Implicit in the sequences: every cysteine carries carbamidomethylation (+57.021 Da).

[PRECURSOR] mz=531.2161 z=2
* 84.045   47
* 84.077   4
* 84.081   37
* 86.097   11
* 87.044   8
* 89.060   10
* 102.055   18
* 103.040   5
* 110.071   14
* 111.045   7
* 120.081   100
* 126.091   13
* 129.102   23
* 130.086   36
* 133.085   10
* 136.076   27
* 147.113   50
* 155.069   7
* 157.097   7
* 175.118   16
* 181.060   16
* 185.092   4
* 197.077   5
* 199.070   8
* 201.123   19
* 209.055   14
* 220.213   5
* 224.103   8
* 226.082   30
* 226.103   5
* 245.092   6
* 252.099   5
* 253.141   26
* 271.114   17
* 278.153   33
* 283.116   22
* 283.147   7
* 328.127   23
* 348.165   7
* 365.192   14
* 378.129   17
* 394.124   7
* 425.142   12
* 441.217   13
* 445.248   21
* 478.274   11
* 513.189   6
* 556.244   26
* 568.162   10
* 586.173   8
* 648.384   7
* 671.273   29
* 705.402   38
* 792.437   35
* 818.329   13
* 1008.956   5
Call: ENFDDYMK
Match probability: 99%
Modified residues: none | Theoretical neutral mass: 1060.4172 Da | Error: +0.5 ppm | Intensity explained: 50% | Bonds covered: 5 of 7 | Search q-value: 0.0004 | Precursor neutral mass: 1060.418 Da
Peak annotations:
* 84.045   47 = immonium E-H2O
* 84.077   4 = ?
* 84.081   37 = immonium K-NH3
* 86.097   11 = ?
* 87.044   8 = ?
* 89.060   10 = ?
* 102.055   18 = a1+
* 103.040   5 = ?
* 110.071   14 = ?
* 111.045   7 = ?
* 120.081   100 = immonium F
* 126.091   13 = ?
* 129.102   23 = y1-H2O+
* 130.086   36 = y1-NH3+
* 133.085   10 = ?
* 136.076   27 = immonium Y
* 147.113   50 = y1+
* 155.069   7 = ?
* 157.097   7 = ?
* 175.118   16 = ?
* 181.060   16 = ?
* 185.092   4 = ?
* 197.077   5 = ?
* 199.070   8 = ?
* 201.123   19 = ?
* 209.055   14 = ?
* 220.213   5 = ?
* 224.103   8 = ?
* 226.082   30 = b2-H2O+
* 226.103   5 = ?
* 245.092   6 = ?
* 252.099   5 = ?
* 253.141   26 = ?
* 271.114   17 = ?
* 278.153   33 = y2+
* 283.116   22 = ?
* 283.147   7 = ?
* 328.127   23 = ?
* 348.165   7 = ?
* 365.192   14 = ?
* 378.129   17 = int FDD
* 394.124   7 = int DDY
* 425.142   12 = ?
* 441.217   13 = y3+
* 445.248   21 = ?
* 478.274   11 = ?
* 513.189   6 = ?
* 556.244   26 = y4+
* 568.162   10 = ?
* 586.173   8 = ?
* 648.384   7 = ?
* 671.273   29 = y5+
* 705.402   38 = ?
* 792.437   35 = ?
* 818.329   13 = ?
* 1008.956   5 = ?

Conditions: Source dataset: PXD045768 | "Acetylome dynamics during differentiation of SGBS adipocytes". Biological source: Homo sapiens. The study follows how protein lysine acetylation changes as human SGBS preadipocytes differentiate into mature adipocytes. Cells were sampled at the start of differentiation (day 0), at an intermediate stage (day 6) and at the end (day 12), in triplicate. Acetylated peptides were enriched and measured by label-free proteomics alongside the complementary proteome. Experimental condition: strain: SGBS; material: differentiating adipocytes (cells); treatment: adipogenic differentiation; extract: acetyl-lysine immunoaffinity enriched peptides. Protein cleavage by trypsin. The mass spectrometer used for acquisition was Q Exactive HF.